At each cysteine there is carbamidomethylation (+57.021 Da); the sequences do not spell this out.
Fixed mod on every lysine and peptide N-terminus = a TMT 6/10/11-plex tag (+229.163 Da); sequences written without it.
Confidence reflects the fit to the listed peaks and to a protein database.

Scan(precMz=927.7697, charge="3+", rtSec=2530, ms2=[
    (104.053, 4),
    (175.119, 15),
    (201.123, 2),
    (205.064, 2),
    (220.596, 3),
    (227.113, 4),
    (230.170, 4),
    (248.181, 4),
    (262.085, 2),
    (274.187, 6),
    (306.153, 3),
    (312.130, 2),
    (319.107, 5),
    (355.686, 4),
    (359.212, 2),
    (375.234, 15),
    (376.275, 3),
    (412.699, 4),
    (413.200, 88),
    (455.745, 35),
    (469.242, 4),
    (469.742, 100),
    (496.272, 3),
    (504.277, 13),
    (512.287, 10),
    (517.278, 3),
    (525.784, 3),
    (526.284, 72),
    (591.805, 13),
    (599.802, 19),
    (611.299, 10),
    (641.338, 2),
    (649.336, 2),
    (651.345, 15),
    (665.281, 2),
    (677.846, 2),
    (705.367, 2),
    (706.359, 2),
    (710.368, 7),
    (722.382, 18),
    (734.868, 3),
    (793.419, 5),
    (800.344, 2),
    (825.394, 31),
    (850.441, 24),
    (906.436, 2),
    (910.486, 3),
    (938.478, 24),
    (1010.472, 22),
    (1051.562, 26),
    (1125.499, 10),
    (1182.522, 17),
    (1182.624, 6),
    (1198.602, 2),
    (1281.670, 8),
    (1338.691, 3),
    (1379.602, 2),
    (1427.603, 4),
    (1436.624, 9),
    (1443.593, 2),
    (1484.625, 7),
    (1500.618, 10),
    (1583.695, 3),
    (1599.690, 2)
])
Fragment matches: 175.119: y(1), 274.187: y(2), 375.234: y(3), 504.277: y(4), 651.345: y(5), 722.382: y(6), 793.419: y(7), 850.441: y(8), 1010.472: y(9), 1125.499: y(10), 1182.522: y(11), 1427.603: y(14), 1484.625: y(15), 1583.695: y(16), 359.212: b(1), 496.272: b(2), 611.299: b(3), 306.153: b(3)^2, 710.368: b(4), 355.686: b(4)^2, 825.394: b(5), 413.200: b(5)^2, 938.478: b(6), 469.742: b(6)^2, 1051.562: b(7), 526.284: b(7)^2, 1198.602: b(8), 599.802: b(8)^2, 649.336: b(9)^2, 677.846: b(10)^2, 706.359: b(11)^2, 734.868: b(12)^2, 517.278: b(7)-18^2, 910.486: a(6), 906.436: parent-64^3, 201.123: internal-TV, 104.053: immonium M, 230.170: cleaved tag
Peptide: EHDVDILM(+15.99)VGGGMGN(+0.98)CGAAFETVR 90%; else EHDVDILMVGGGM(+15.99)GN(+0.98)CGAAFETVR 10%
The fragments leave the site open.
Molecular formula: C113[13C]4H186N31[15N]O40S3
Monoisotopic mass: 2780.2771 Da
Bonds covered: 23 of 23
Neutral mass: 2780.287 Da
Residues the ladder does not order: none

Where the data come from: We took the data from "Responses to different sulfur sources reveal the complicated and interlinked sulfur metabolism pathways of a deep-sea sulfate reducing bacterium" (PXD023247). The sample derives from Oceanidesulfovibrio marinus. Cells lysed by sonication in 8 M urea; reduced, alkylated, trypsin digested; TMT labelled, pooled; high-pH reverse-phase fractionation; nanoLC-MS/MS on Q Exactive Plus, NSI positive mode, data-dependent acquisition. Recorded for this sample: run type: fraction series; strain: CS1; material: cells. The sample was digested using trypsin. MS/MS on Q Exactive Plus, fragmentation by HCD.